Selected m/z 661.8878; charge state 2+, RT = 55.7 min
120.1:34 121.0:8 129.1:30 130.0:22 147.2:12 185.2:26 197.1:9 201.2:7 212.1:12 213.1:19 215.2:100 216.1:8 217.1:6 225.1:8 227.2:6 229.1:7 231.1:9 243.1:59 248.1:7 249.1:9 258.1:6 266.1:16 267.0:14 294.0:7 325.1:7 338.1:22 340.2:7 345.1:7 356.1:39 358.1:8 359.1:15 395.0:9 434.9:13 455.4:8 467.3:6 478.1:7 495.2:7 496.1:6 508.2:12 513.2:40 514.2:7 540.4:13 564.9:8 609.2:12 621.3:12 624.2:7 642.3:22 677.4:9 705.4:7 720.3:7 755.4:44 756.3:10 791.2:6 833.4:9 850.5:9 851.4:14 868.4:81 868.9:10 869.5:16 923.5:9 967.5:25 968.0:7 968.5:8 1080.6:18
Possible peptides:
- EILVLLEHQTK | confident, 99%
Modified residues: none; Chemical formula: C60H103N15O18; Calculated monoisotopic mass: 1321.7606 Da; Precursor error: +0.4 ppm; Backbone bonds with an ion: 8 of 10; Observed mass: 1321.761 Da; Order not fixed by the main ion series: E1-I2, H8-Q9
Peaks accounted for:
120.1 34 n/a
121.0 8 n/a
129.1 30 y1-H2O
130.0 22 n/a
147.2 12 y1
185.2 26 n/a
197.1 9 n/a
201.2 7 n/a
212.1 12 n/a
213.1 19 n/a
215.2 100 a2
216.1 8 n/a
217.1 6 n/a
225.1 8 b2-H2O
227.2 6 n/a
229.1 7 n/a
231.1 9 y2-NH3
243.1 59 b2
248.1 7 y2
249.1 9 n/a
258.1 6 n/a
266.1 16 n/a
267.0 14 n/a
294.0 7 n/a
325.1 7 n/a
338.1 22 b3-H2O
340.2 7 n/a
345.1 7 n/a
356.1 39 b3
358.1 8 y3-H2O
359.1 15 y3-NH3
395.0 9 n/a
434.9 13 y7(2+)
455.4 8 b4
467.3 6 n/a
478.1 7 n/a
495.2 7 y4-H2O
496.1 6 n/a
508.2 12 n/a
513.2 40 y4
514.2 7 y4 iso1
540.4 13 n/a
564.9 8 n/a
609.2 12 n/a
621.3 12 n/a
624.2 7 y5-H2O
642.3 22 y5
677.4 9 n/a
705.4 7 n/a
720.3 7 n/a
755.4 44 y6
756.3 10 y6 iso1
791.2 6 n/a
833.4 9 n/a
850.5 9 y7-H2O
851.4 14 y7-NH3
868.4 81 y7
868.9 10 n/a
869.5 16 n/a
923.5 9 n/a
967.5 25 y8
968.0 7 n/a
968.5 8 n/a
1080.6 18 y9

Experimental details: The digesting enzyme was trypsin. Tandem mass spectra were obtained by HCD. MS2 resolution: low (0.5 m/z tolerance).